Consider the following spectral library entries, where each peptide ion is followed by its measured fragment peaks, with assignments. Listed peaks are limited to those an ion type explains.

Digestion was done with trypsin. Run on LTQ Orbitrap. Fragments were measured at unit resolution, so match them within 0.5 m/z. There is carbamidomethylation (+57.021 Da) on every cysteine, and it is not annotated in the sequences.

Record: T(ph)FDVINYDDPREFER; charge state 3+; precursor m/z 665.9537
346.2 6 b3-H3PO4
417.4 100 y6^2
445.2 2 b4-H3PO4
475.0 4 y7^2
558.3 2 b5-H3PO4
671.1 4 y10^2
727.7 23 y11^2
776.9 22 y12^2
834.7 16 y13^2
908.3 3 y14^2
1065.5 15 b9-H3PO4
1066.4 5 b9-H3PO4+i
How sure: secure

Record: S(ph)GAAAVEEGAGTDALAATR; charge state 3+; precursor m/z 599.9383
198.0 15 b3-H3PO4
296.1 45 b3
329.2 15 y3-H2O
347.2 48 y3
367.3 15 b4
418.2 59 y4
438.1 14 b5
439.3 21 b6-H3PO4
531.3 19 y5
537.3 17 b6
541.5 59 b12^2
631.3 50 y13^2
642.0 24 b15-H3PO4^2
680.8 14 y14^2
690.7 65 b15^2
713.1 27 b17-H3PO4^2
717.4 25 y7
726.3 100 b16^2
752.0 70 y16^2
761.8 58 b17^2
787.6 29 y17^2
How sure: probable
Competing matches: SGAAAVEEGAGT(ph)DALAATR [outside chance]